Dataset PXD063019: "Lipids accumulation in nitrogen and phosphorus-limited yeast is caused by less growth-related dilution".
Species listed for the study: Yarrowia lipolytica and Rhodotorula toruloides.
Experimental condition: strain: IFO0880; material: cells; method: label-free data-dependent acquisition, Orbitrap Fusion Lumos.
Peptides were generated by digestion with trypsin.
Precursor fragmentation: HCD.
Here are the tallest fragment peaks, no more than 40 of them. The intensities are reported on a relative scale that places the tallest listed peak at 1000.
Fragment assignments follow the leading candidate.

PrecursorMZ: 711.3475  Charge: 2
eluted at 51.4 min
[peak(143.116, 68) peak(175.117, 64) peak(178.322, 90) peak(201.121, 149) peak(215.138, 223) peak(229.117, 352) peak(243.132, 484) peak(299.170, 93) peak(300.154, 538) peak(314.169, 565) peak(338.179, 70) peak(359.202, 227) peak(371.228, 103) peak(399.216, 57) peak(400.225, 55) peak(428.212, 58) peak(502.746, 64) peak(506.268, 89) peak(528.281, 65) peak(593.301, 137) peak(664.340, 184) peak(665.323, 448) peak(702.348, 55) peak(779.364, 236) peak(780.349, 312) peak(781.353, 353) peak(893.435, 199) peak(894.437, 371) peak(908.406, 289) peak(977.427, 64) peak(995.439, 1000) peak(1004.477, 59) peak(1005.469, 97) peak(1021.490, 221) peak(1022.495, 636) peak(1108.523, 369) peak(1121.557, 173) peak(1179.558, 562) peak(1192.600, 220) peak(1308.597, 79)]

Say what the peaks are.
995.439 [y9]; 314.169 [b3]; 1179.558 [y11]; 243.132 [b2]; 1108.523 [y10]; 908.406 [y8]; 779.364 [y7]; 359.202 [y3]; 215.138 [a2]; 664.340 [y6]; 201.121 [int. LS]; 593.301 [y5]; 506.268 [y4]; 1308.597 [y12]; 977.427 [y9-H2O]; 175.117 [y1]

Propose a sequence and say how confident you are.
IEALSEDASFPSR (almost certain)
Looks chimeric with: VEAVQIDPTEYR [z=2] - 229.117 [b2]; 300.154 [b3]; 338.179 [y2]; 665.323 [y5]; 780.349 [y6]; 893.435 [y7]; 1021.490 [y8]